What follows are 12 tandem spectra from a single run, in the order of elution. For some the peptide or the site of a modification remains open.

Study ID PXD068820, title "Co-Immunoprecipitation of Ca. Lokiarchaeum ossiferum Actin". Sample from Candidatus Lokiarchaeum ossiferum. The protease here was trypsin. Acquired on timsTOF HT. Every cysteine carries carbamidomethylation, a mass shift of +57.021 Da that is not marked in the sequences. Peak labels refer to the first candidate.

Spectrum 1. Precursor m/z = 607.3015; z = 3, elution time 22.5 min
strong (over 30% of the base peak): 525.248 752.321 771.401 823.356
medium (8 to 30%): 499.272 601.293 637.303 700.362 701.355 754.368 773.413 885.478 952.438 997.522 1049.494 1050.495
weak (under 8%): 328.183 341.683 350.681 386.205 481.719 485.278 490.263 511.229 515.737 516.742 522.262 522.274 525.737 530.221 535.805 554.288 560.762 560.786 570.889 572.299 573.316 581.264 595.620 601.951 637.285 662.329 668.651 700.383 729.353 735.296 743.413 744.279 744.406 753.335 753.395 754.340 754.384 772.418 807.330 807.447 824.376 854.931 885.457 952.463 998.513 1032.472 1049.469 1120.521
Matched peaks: nothing assigned
Possible identities: no peptide assigned

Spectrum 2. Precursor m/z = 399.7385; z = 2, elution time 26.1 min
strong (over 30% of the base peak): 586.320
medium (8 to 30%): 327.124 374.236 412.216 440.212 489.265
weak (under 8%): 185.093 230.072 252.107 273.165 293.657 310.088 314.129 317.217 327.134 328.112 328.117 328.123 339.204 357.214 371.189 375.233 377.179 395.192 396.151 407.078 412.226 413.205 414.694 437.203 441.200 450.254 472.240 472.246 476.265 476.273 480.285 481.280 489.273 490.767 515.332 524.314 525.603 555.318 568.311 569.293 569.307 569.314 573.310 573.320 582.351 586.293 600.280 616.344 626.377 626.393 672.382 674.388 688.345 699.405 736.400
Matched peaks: y3-NH3 357.21; y3 374.24; IPDN internal 440.21; y4-NH3 472.24; y4 489.27; y5-H2O 568.31; y5-NH3 569.29; y5 586.32; y6 699.41
Possible identities:
1. VIPDNLK - probable, 85%
2. other - unlikely, 15%
Precursor mass error: -2.8 ppm; Order not fixed by the main ion series: N5-K7

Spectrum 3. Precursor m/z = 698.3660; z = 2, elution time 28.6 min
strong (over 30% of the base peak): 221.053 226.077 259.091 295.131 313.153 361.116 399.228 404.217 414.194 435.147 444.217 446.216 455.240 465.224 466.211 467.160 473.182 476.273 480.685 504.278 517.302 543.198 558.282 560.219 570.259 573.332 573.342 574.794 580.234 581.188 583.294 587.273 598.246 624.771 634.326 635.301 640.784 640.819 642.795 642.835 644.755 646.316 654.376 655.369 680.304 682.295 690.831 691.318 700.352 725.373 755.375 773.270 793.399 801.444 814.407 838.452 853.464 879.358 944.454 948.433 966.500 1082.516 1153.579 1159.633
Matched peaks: nothing assigned
Possible identities: not identified

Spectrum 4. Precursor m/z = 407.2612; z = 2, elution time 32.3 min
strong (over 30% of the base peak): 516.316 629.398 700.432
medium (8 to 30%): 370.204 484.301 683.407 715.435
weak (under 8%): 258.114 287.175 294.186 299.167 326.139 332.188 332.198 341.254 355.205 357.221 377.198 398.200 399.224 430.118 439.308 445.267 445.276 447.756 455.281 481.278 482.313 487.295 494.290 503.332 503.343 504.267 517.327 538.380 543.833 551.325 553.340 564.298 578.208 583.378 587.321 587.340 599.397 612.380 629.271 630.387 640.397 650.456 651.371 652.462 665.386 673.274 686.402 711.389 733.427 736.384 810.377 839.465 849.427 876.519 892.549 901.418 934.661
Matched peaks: y3 332.19; y4 445.28; y5 516.32; y6-NH3 612.38; y6 629.40; y7-NH3 683.41; y7 700.43
Possible identities:
1. IAIAIGQK - likely, 80%
2. other - unlikely, 20%

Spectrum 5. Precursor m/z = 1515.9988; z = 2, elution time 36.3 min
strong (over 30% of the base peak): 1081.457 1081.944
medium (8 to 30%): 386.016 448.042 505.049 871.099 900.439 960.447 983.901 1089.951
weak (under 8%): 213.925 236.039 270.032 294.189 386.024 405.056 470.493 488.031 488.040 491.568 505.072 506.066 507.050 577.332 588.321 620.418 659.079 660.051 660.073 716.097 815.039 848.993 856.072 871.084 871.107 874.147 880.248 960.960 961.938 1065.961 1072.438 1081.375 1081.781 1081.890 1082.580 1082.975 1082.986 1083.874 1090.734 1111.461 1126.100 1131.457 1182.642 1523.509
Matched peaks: nothing assigned
Possible identities: unassigned

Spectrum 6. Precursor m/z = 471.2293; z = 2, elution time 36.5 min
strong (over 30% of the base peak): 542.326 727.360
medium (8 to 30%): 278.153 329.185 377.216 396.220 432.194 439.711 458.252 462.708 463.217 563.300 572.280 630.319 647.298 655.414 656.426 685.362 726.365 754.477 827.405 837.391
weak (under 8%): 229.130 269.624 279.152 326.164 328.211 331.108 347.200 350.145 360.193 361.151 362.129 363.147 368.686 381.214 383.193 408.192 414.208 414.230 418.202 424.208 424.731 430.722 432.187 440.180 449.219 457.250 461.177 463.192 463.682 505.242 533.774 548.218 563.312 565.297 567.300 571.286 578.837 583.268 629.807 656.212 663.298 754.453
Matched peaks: y2 278.15; y3-NH3 360.19; b3-H2O 361.15; b3-NH3 362.13; y3 377.22; y6++ 414.21; YWV internal 449.22; b4-NH3 548.22; y4 563.30; y5 726.37; y6 827.41
Possible identities:
1. NTYWVMK - probable, 90%
Precursor mass error: -3.8 ppm; Order not fixed by the main ion series: M6-K7

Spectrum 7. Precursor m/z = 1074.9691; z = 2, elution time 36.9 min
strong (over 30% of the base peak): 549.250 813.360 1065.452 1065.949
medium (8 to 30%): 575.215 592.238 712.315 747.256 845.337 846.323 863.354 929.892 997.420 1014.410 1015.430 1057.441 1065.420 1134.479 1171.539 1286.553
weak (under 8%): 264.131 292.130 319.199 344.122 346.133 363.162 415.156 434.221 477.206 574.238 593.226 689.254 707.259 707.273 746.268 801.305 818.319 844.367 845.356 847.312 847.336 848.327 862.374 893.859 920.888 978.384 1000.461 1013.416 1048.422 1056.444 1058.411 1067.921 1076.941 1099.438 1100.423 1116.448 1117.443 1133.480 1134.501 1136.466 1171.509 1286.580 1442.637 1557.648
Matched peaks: nothing assigned
Possible identities: unknown

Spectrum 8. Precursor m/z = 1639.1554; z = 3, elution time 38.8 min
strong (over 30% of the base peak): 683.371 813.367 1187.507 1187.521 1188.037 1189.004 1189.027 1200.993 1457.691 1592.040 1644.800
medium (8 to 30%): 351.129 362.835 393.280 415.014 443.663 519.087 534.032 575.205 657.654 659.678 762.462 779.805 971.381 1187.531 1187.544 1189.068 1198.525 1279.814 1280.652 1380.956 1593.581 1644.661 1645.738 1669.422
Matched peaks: nothing assigned
Possible identities: unidentified

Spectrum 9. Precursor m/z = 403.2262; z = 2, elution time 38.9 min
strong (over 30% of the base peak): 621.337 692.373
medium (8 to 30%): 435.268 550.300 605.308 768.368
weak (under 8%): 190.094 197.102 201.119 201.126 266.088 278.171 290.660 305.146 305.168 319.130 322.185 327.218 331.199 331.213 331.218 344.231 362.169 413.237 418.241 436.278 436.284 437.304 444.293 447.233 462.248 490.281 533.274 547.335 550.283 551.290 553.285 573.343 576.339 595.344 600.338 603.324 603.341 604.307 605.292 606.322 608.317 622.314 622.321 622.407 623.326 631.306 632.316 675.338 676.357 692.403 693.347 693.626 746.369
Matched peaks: y2 322.19; y3-NH3 418.24; y3 435.27; y4-NH3 533.27; y4 550.30; y5-H2O 603.32; y5-NH3 604.31; y5 621.34; y6-NH3 675.34; y6 692.37
Possible identities:
1. LAADLFR - probable, 90%
Precursor mass error: -14.3 ppm; Order not fixed by the main ion series: F6-R7

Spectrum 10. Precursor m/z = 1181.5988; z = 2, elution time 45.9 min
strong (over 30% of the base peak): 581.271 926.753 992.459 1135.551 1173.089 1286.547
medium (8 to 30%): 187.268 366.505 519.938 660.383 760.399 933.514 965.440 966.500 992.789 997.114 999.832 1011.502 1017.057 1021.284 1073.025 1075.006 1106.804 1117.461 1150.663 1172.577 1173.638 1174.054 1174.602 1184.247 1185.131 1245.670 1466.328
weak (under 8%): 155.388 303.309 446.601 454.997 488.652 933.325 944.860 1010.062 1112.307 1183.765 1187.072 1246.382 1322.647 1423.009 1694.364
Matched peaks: nothing assigned
Possible identities: no reliable match

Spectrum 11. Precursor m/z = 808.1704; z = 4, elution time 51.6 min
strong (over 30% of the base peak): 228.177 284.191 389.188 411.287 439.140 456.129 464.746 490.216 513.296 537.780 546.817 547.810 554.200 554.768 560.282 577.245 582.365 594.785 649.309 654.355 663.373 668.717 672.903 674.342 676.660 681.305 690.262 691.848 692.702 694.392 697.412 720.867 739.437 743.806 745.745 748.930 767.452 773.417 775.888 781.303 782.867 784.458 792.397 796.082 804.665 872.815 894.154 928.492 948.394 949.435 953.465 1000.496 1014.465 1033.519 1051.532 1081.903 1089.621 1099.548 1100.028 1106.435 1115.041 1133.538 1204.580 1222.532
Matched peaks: nothing assigned
Possible identities: no confident match

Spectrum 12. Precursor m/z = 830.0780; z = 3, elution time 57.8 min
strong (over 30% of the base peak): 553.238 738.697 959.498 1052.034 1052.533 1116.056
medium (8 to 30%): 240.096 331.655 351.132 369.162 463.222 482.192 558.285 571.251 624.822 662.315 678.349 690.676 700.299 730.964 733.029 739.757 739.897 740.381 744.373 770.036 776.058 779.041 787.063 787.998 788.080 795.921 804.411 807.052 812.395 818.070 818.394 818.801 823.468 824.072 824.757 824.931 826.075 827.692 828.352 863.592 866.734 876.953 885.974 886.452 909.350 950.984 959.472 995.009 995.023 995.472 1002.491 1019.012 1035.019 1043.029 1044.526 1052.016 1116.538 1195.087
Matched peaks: nothing assigned
Possible identities: no peptide assigned